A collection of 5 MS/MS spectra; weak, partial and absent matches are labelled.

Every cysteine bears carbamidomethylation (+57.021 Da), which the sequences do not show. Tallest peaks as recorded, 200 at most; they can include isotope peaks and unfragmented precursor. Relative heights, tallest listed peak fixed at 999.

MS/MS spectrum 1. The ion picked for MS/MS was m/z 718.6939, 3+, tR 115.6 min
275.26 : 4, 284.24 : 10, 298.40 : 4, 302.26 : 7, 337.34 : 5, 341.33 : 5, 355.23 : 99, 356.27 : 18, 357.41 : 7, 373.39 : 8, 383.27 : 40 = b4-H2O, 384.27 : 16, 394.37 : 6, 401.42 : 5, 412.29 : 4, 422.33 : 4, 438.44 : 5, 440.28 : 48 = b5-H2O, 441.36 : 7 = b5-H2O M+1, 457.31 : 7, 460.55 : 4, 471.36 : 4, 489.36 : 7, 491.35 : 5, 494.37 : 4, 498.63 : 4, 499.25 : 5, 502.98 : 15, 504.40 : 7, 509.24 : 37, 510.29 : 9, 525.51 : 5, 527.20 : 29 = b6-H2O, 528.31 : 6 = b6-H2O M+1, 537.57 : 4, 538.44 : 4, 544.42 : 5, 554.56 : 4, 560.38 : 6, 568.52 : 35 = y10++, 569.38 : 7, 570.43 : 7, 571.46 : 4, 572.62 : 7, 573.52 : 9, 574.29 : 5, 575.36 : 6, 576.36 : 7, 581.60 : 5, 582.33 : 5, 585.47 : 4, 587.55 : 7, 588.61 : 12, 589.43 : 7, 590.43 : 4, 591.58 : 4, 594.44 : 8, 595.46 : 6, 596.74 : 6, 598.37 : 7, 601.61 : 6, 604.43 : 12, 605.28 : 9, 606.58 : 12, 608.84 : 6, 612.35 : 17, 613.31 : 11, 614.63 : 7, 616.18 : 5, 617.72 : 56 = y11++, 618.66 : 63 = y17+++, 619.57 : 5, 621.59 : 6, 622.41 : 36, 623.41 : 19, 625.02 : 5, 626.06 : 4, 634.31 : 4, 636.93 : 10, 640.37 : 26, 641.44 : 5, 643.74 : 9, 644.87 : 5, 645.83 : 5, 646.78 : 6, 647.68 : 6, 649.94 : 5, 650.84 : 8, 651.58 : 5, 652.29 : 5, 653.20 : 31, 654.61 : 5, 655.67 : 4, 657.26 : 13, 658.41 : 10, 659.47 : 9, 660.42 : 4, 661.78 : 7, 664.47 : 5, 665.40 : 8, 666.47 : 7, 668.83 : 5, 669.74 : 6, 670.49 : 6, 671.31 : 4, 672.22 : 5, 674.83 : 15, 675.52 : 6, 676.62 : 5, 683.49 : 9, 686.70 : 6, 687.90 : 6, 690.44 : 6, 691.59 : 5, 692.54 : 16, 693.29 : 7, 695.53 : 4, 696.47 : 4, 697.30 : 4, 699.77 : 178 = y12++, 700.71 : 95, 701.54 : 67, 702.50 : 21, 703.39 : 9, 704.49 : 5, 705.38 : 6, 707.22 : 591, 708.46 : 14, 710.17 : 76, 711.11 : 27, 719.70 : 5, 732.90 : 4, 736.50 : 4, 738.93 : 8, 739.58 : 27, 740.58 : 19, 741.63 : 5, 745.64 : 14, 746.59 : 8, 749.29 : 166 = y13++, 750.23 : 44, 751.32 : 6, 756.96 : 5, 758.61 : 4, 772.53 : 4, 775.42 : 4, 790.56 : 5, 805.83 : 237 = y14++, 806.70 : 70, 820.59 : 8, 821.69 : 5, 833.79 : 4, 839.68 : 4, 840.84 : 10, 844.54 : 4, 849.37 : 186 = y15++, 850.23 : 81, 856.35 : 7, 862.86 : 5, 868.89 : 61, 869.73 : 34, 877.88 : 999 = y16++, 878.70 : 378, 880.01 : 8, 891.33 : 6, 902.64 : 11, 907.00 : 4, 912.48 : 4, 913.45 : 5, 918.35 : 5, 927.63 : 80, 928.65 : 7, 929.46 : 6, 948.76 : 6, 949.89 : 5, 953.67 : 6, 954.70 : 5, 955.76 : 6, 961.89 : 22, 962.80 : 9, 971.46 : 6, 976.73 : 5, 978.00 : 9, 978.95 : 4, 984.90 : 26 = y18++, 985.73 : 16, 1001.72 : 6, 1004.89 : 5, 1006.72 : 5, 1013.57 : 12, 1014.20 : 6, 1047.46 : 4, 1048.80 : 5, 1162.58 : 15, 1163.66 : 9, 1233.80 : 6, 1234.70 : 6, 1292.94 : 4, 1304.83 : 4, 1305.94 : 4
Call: EGDVGSLVYVMEDGKVEVTK (fairly confident, 90%)
Theoretical neutral mass: 2153.0562 Da
Precursor error: +1.7 ppm
From protein: cGMP-dependent protein kinase 1 (PRKG1, Q13976)
Location: 133-152
Species: Homo sapiens

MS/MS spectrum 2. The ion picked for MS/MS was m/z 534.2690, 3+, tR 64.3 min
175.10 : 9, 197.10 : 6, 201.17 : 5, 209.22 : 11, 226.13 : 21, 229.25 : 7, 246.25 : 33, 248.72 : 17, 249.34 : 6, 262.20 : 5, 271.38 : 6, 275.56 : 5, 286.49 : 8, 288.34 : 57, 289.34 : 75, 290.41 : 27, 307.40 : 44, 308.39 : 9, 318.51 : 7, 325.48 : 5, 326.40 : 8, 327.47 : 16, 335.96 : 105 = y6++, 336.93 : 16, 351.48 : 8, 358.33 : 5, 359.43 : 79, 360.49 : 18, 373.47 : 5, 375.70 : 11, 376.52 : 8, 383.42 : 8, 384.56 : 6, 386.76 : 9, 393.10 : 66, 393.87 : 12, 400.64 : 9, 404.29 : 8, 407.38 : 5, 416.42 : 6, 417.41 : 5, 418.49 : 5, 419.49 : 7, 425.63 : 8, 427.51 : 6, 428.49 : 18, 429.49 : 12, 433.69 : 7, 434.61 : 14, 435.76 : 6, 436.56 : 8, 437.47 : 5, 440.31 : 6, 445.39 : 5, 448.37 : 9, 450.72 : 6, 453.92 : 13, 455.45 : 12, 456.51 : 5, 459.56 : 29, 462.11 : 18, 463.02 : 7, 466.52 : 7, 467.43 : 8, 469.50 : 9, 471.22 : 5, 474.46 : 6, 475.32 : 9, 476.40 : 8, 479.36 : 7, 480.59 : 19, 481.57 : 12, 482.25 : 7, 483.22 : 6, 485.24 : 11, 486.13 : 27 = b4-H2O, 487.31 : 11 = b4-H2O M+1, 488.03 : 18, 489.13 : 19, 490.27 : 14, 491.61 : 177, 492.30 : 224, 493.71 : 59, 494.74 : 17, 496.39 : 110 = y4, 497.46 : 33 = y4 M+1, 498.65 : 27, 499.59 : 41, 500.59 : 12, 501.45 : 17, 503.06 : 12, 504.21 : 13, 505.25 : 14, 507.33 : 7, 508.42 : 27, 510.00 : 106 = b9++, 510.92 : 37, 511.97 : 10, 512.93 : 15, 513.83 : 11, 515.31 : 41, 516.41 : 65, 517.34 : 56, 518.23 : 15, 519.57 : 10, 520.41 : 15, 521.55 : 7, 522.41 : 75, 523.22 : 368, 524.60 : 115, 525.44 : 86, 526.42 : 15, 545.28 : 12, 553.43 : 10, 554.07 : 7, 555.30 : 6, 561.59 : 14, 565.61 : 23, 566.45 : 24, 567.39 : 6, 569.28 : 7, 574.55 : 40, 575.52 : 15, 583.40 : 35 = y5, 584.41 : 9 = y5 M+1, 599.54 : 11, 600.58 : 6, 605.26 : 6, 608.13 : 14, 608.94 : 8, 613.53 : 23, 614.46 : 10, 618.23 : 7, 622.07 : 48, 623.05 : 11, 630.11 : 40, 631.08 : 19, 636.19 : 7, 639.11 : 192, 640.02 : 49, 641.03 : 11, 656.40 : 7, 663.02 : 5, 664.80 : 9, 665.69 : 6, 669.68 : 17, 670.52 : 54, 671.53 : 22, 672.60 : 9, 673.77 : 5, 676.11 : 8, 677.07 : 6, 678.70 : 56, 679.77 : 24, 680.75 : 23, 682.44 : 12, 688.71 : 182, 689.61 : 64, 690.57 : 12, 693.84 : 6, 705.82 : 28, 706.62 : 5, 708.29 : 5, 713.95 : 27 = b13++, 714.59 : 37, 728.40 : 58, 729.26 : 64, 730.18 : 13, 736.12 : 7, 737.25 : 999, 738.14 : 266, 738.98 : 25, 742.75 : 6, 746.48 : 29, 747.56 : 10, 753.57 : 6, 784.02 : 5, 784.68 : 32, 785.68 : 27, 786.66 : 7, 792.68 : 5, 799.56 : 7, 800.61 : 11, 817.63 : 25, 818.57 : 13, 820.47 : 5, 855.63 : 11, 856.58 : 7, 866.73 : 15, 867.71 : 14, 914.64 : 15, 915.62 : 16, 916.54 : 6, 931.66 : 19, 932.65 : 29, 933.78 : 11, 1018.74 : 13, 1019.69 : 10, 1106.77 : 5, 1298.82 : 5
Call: (ac)-MRSSASRLSSFSSR (fairly confident, 85%)
Theoretical neutral mass: 1599.7787 Da
Precursor error: +4.0 ppm
From protein: Arf-GAP with SH3 domain, ANK repeat and PH domain-containing protein 1 (ASAP1, Q9ULH1)
Location: 1-14
Species: Homo sapiens

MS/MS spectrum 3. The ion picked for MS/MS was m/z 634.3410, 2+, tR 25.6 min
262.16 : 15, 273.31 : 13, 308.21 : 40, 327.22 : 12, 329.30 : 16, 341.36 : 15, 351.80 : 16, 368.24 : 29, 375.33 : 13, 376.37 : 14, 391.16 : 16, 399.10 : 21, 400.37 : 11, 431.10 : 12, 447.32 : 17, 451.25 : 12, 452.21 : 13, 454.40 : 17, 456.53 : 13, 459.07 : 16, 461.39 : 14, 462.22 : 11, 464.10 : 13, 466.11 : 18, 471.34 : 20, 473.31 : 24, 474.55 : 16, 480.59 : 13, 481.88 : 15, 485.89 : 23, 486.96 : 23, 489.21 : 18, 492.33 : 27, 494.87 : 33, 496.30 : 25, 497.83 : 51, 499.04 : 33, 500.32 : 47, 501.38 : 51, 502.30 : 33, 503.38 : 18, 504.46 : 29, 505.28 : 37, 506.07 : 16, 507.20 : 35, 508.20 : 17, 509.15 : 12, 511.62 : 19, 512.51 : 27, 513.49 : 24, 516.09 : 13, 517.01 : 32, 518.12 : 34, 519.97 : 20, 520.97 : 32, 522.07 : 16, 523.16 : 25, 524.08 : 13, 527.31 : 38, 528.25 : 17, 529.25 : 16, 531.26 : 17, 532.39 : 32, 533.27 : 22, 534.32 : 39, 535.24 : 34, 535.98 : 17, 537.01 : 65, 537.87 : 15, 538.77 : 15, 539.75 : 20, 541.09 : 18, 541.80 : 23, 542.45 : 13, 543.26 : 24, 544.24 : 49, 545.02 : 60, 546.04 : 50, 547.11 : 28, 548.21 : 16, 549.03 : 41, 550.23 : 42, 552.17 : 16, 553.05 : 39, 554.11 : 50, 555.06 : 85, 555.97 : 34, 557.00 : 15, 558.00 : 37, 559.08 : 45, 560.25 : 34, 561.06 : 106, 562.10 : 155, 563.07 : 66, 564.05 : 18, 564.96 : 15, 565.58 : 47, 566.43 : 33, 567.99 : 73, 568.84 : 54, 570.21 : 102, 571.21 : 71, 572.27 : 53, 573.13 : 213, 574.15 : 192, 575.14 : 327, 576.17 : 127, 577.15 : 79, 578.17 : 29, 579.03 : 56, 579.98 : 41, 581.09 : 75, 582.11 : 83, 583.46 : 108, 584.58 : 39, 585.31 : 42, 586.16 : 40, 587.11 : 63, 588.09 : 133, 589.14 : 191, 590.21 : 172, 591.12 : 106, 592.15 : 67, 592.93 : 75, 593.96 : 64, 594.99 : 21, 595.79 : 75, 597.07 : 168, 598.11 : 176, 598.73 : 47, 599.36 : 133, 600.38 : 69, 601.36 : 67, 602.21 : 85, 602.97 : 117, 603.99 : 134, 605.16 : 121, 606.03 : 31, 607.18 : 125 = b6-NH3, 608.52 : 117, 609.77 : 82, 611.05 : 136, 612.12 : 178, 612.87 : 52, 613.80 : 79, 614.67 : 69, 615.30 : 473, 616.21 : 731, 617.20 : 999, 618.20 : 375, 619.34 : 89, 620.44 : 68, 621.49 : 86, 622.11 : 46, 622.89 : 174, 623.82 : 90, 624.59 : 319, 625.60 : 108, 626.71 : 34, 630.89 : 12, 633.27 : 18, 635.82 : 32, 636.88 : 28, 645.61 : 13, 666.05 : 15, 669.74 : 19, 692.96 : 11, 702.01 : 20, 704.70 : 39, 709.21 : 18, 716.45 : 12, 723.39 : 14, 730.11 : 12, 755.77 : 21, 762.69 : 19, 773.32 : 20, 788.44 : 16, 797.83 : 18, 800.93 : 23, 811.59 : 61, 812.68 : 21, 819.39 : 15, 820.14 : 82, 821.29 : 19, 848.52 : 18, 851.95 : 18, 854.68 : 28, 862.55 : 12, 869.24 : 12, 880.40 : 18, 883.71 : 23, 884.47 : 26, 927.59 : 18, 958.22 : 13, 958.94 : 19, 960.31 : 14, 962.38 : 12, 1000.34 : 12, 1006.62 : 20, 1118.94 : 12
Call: RAGPLEVPADSR (tentative, 60%)

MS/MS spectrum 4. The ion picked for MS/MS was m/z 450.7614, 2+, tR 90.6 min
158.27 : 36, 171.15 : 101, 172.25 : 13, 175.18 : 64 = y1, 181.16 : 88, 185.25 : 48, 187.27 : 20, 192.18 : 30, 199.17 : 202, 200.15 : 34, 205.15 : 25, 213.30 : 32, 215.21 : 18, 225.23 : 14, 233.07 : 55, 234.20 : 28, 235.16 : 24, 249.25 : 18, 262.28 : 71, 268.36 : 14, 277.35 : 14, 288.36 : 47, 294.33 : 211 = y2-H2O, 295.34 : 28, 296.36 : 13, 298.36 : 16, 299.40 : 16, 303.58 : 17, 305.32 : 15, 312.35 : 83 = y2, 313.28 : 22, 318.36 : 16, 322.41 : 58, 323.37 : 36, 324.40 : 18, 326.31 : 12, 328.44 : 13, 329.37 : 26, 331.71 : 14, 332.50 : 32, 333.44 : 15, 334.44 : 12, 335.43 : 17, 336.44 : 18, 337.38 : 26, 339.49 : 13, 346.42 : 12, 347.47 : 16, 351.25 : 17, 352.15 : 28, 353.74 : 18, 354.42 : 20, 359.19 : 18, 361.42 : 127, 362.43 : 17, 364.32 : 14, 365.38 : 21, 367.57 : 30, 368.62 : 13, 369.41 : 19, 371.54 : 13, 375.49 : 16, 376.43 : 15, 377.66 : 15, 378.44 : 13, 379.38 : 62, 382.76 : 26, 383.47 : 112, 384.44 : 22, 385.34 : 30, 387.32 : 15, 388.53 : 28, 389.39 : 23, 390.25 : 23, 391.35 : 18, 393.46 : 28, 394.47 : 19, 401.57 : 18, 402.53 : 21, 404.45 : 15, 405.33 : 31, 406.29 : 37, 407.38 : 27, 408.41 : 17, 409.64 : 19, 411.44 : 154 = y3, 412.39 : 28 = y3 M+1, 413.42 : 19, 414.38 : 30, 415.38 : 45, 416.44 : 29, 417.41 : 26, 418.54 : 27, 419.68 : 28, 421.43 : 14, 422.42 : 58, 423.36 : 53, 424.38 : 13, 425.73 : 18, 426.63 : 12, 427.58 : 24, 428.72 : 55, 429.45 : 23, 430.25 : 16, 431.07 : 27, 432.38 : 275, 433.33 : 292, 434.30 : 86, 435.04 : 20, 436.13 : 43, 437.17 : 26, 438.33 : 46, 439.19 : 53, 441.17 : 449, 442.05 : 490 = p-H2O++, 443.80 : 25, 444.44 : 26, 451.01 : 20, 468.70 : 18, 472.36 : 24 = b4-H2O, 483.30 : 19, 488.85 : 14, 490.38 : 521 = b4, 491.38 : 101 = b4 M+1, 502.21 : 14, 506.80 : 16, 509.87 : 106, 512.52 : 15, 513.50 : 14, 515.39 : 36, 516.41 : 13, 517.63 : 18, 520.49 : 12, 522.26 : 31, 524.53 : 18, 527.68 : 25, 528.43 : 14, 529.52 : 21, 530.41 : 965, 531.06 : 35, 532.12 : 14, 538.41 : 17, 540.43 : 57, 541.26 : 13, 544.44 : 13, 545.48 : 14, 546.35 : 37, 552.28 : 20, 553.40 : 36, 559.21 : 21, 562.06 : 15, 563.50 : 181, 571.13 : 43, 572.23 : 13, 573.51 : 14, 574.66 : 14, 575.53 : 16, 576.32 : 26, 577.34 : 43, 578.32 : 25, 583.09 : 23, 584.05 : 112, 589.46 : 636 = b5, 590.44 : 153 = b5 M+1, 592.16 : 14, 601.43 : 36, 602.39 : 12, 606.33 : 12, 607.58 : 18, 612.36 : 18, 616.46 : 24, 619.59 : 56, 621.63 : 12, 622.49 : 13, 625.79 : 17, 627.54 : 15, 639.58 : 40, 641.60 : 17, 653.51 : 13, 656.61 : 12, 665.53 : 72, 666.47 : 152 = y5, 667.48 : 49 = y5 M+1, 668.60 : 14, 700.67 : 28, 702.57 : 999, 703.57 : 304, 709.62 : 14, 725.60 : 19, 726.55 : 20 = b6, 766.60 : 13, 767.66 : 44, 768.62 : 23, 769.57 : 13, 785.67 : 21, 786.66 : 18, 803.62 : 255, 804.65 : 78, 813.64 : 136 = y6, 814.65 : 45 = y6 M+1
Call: SFRVVHR (fairly confident, 95%)
Theoretical neutral mass: 899.5090 Da
Precursor error: -0.8 ppm
From protein: Pleckstrin homology domain-containing family M member 1 (PLEKHM1, Q9Y4G2)
Location: 517-523
Species: Homo sapiens

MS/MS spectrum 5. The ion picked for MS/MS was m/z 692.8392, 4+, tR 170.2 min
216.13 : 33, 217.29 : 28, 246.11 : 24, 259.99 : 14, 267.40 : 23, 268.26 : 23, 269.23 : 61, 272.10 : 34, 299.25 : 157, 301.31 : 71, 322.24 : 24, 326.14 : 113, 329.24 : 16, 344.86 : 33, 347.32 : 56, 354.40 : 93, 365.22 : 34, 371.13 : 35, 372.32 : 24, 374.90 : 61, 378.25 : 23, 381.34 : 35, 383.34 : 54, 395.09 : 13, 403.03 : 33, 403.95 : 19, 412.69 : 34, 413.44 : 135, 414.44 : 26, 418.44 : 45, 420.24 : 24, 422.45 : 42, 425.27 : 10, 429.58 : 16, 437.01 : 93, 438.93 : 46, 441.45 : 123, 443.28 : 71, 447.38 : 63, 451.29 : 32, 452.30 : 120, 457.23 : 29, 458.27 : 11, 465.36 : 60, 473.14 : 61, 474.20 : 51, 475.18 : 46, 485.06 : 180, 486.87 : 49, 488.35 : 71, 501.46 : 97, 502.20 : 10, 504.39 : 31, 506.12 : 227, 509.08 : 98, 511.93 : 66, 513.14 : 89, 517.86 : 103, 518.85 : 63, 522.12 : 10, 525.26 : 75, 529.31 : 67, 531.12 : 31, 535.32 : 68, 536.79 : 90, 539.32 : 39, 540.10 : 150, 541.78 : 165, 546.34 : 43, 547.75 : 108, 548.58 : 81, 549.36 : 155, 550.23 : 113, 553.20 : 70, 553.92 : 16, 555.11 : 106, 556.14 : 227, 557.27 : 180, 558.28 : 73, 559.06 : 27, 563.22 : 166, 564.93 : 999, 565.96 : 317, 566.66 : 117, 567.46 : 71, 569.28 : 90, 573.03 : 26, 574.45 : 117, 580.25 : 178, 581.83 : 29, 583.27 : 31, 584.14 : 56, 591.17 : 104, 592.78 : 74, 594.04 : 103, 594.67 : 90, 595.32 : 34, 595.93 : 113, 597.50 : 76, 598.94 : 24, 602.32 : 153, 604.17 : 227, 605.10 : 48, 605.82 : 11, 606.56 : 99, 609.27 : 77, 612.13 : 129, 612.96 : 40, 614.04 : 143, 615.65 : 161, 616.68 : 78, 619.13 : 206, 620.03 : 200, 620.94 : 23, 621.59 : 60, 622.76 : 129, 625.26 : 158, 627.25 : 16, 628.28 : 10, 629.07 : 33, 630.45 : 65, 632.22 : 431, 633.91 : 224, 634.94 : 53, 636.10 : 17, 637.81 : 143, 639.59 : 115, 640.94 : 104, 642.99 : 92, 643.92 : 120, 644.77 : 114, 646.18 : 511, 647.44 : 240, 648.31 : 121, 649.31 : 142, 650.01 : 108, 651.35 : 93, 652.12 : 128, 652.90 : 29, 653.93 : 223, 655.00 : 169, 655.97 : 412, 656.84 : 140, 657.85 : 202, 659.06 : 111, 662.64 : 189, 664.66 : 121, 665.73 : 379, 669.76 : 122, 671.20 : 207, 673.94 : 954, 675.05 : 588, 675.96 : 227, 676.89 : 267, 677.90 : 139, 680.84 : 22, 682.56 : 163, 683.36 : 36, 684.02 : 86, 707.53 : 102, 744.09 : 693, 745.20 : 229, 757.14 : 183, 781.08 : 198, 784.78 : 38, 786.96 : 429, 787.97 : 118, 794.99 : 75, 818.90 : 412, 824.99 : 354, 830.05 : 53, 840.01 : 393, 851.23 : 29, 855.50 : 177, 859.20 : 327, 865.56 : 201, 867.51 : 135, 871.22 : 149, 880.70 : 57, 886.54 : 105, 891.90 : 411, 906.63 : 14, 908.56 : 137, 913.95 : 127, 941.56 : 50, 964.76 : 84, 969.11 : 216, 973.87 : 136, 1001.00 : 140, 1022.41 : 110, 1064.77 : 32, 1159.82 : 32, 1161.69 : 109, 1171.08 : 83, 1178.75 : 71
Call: no reliable match

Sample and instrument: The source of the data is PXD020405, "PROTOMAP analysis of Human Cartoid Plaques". Sample origin: Homo sapiens. Protein cleavage by trypsin. Fragmentation = CID. Expect fragment mass errors of up to 0.5 m/z.